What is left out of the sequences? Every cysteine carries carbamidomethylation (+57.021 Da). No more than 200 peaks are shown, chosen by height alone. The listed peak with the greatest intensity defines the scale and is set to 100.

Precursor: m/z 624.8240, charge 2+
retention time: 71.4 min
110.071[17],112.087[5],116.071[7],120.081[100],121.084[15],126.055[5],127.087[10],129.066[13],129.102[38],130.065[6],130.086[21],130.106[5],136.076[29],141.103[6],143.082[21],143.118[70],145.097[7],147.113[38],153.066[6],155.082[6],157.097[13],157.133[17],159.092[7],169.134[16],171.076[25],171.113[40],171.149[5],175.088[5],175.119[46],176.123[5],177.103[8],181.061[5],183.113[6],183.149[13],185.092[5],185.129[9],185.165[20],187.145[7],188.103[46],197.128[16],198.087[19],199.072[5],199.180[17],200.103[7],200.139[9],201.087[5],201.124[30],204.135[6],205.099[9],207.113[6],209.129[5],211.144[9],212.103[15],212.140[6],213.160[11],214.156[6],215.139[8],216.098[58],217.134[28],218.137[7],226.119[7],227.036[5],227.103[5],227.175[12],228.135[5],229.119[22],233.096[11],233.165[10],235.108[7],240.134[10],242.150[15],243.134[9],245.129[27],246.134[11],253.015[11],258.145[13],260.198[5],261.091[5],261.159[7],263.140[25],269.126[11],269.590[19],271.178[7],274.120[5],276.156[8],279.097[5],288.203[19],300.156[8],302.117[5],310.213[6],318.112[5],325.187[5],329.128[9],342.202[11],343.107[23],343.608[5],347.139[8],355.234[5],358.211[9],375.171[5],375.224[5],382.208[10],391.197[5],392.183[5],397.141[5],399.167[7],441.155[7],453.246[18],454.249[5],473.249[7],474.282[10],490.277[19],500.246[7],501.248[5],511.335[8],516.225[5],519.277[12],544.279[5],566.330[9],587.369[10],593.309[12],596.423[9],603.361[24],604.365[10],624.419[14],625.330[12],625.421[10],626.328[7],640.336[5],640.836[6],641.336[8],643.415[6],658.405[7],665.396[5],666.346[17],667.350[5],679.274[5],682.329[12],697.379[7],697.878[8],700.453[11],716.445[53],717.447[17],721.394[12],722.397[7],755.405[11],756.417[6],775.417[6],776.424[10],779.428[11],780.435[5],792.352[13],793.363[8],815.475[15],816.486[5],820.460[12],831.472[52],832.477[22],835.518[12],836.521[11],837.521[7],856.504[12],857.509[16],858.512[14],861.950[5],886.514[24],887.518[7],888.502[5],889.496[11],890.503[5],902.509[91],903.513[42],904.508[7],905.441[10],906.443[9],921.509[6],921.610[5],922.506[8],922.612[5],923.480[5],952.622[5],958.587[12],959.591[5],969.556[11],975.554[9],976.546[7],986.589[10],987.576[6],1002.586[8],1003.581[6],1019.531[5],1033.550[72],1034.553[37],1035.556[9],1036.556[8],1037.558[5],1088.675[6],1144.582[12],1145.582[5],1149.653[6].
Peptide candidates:
1. NTMADLLW[Oxidation]LR [near certain, 99%]
PTMs: oxidation on W8 | Monoisotopic mass: 1247.6332 Da | Error: +0.2 ppm | Share of listed intensity explained: 28% | Bonds covered: 8 of 9 | Protein's organism: Dehalobacter restrictus | Precursor neutral mass: 1247.633 Da
Annotation:
mz,ion
175.12,y1
288.20,y2
490.28,y3
603.36,y4
716.45,y5
831.47,y6
902.51,y7
1033.55,y8
216.10,b2
347.14,b3
271.18,y2-NH3
473.25,y3-NH3
198.09,b2-H2O
199.07,b2-NH3
329.13,b3-H2O
188.10,a2
300.16,int. ADL
318.11,int. MAD
342.20,int. DLL
544.28,int. DLLW[Oxidation]
112.09,immonium R-NH3
159.09,immonium W
176.12,y1 isotope
604.37,y4 isotope
717.45,y5 isotope
832.48,y6 isotope
903.51,y7 isotope
904.51,y7 2nd isotope
1034.55,y8 isotope
1035.56,y8 2nd isotope
1036.56,y8 3rd isotope

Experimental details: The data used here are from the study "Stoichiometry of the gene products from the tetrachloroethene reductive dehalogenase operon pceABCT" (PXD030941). Organism: Dehalobacter restrictus. Peptides were generated by digestion with trypsin. The spectra come from Orbitrap Exploris 480, and fragmentation was by HCD.